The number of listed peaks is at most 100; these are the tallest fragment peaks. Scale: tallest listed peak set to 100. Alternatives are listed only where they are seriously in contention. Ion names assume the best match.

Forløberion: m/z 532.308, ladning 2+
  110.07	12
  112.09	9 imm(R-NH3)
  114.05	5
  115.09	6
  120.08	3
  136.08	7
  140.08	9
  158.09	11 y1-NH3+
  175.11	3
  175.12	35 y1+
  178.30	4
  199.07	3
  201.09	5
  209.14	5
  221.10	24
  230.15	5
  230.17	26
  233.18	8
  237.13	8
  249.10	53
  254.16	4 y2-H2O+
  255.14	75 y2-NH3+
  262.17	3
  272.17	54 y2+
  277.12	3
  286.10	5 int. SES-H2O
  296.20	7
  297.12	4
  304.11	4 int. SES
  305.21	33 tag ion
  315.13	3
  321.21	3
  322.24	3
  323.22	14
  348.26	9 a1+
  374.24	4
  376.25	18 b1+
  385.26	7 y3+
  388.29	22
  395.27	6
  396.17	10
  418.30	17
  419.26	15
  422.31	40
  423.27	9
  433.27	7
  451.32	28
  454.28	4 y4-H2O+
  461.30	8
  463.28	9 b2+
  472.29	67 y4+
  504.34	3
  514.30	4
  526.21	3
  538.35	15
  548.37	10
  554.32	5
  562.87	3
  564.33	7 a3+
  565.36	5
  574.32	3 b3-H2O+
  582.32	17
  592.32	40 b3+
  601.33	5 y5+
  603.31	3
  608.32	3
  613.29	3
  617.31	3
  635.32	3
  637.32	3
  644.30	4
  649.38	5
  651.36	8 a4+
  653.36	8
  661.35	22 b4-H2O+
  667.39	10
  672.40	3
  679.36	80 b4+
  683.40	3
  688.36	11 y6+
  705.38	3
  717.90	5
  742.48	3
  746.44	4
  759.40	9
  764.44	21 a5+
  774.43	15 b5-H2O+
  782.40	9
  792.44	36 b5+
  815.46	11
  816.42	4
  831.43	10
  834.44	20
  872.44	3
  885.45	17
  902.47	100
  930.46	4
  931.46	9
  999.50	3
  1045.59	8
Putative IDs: {"(+304.21)-ASESIPR": "99%"}
Modified residues: a TMTpro tag on the N-terminus
Formula: C39[13C]7H79N11[15N]2O15
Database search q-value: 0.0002
Order taken from the database: none

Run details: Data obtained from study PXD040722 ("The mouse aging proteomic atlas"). The analysed material came from Mus musculus. Tissue pulverised in liquid nitrogen; whole-tissue lysate in Laemmli buffer or low-soluble fraction after SDS/water washes; S-Trap trypsin digestion, TMT16plex labelling, high-pH RP fractionation; nano-LC C18 on Orbitrap Fusion Lumos, positive DDA. Recorded for this sample: strain: C57BL/6J; genotype: wild type; mixed in run: ages 6, 15, 24 and 30 months. Proteins were digested with trypsin. Spectrometer: Orbitrap Fusion Lumos.